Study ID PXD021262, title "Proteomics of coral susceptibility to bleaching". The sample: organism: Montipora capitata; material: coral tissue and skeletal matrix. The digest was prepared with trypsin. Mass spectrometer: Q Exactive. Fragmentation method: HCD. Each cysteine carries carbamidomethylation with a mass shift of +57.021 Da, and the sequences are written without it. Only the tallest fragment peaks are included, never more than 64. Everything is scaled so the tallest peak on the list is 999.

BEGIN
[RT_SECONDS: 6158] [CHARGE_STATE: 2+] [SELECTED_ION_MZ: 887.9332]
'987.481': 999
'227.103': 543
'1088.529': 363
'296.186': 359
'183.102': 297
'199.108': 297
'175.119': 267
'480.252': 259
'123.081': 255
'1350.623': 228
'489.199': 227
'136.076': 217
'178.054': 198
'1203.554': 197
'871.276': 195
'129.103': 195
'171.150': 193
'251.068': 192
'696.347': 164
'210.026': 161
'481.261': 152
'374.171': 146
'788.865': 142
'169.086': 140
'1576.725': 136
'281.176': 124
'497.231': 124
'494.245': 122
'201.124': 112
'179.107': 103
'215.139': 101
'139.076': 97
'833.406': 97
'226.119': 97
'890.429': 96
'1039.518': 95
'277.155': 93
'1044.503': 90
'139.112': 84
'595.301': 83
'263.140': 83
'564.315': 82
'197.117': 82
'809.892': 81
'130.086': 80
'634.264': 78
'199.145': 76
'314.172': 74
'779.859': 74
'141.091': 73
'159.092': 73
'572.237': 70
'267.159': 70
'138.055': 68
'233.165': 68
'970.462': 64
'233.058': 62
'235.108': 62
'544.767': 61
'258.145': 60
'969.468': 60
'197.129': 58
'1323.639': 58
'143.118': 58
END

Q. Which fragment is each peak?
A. 159.09 [imm W]; 171.15 [a2]; 175.12 [y1]; 199.15 [b2]; 374.17 [int. PEF]; 489.20 [int. PEFD]; 494.25 [y8²⁺]; 544.77 [y9²⁺]; 595.30 [y4]; 696.35 [y5]; 779.86 [y13-H2O²⁺]; 788.87 [y13²⁺]; 833.41 [y6]; 890.43 [y7]; 969.47 [y8-H2O]; 970.46 [y8-NH3]; 987.48 [y8]; 1088.53 [y9]; 1203.55 [y10]; 1350.62 [y11]; 1576.73 [y13]

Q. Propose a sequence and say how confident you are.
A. VVPEFDTPGHTFSWR
P(correct): 0.99

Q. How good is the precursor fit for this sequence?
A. The calculated m/z equals 887.9310; accordingly, the error equals +2.5 ppm.

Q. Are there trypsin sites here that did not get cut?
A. It has none.

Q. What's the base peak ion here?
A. mz=987.481; ion=y8; description=the last 8 residues (PGHTFSWR), charge 1+